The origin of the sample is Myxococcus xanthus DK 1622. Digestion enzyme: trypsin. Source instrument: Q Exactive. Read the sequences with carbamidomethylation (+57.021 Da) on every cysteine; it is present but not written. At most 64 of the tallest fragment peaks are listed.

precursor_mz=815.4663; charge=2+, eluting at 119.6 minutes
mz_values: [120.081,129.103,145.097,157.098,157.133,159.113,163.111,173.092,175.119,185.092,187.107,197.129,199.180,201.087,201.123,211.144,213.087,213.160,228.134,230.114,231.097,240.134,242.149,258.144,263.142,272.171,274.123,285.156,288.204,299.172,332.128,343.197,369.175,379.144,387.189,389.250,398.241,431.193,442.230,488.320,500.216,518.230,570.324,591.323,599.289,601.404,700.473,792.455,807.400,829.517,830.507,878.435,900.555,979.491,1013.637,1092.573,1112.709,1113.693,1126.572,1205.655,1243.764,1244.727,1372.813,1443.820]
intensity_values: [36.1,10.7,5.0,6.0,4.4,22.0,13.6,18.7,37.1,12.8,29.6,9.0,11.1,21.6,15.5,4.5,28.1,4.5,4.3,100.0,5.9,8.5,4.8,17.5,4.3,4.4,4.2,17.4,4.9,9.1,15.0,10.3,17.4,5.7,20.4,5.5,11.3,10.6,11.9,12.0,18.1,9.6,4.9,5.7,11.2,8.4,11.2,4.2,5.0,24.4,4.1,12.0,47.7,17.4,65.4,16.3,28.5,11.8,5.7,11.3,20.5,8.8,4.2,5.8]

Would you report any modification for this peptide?
The answer is no.

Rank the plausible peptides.
SVAEMVIAEVIVLTR (prob. 0.99)

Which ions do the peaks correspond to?
159.11 a2, 173.09 AE-CO internal, 175.12 y1, 187.11 b2, 201.09 AE internal, 213.16 VI internal, 240.13 b3-H2O, 258.14 b3, 332.13 AEM internal, 369.18 b4-H2O, 387.19 b4, 389.25 y3, 431.19 VAEM internal, 488.32 y4, 500.22 b5-H2O, 518.23 b5, 599.29 b6-H2O, 601.40 y5, 700.47 y6, 829.52 y7, 900.56 y8, 1013.64 y9, 1112.71 y10, 1443.82 y13

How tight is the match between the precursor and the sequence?
The calculated m/z equals 815.4658; accordingly, the error equals +0.6 ppm.